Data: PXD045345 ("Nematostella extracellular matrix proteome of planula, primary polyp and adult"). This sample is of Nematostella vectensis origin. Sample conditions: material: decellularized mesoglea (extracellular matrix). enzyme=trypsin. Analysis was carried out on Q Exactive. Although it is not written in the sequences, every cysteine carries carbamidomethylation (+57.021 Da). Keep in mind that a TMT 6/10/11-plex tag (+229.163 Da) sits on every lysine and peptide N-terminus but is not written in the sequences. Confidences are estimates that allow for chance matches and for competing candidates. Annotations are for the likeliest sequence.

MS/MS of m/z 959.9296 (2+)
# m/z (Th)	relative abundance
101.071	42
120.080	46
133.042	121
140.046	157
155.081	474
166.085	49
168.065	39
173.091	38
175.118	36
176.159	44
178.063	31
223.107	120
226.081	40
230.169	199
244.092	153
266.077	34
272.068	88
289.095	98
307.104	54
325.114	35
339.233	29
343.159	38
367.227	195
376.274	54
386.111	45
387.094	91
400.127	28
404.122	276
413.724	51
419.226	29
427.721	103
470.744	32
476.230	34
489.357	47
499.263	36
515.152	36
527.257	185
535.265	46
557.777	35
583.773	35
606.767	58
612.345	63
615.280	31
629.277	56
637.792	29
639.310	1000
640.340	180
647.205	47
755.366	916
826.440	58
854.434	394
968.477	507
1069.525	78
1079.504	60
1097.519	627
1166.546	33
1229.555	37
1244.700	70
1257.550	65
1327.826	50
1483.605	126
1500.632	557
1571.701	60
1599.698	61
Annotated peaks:
- 166.085: y1 +F
- 223.107: y2 +G
- 419.226: y4 +VP
- 367.227: b1 +H
- 527.257: b2 +C
- 640.340: b3 +I
- 755.366: b4 +D
- 854.434: b5 +V
- 968.477: b6 +N
- 1097.519: b7 +E
- 1257.550: b8 +C
- 629.277: b8(2+)
- 1500.632: b10 +QD
- 1599.698: b11 +V
- 1079.504: b7-H2O
- 1483.605: b10-NH3
- 339.233: a1
- 499.263: a2
- 612.345: a3
- 826.440: a5
- 1069.525: a7
- 1229.555: a8
- 1571.701: a11
- 155.081: int PG
- 226.081: int NE-H2O
- 244.092: int NE
- 289.095: int CQ
- 343.159: int VNE
- 386.111: int NEC-H2O
- 404.122: int NEC
- 101.071: imm Q
- 120.080: imm F
- 133.042: imm C(cam)
- 230.169: cleaved tag
Sequence: HCIDVNECQDVPGF, probability 0.99
Modifications: only the fixed ones; Elemental formula: C78[13C]4H124N21[15N]O27S2; Precursor mass error: -5.5 ppm; Explained intensity: 71%; Bond coverage: 12 of 13; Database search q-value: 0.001; Precursor neutral mass: 1917.845 Da; Peptide ends: one end was not made by the enzyme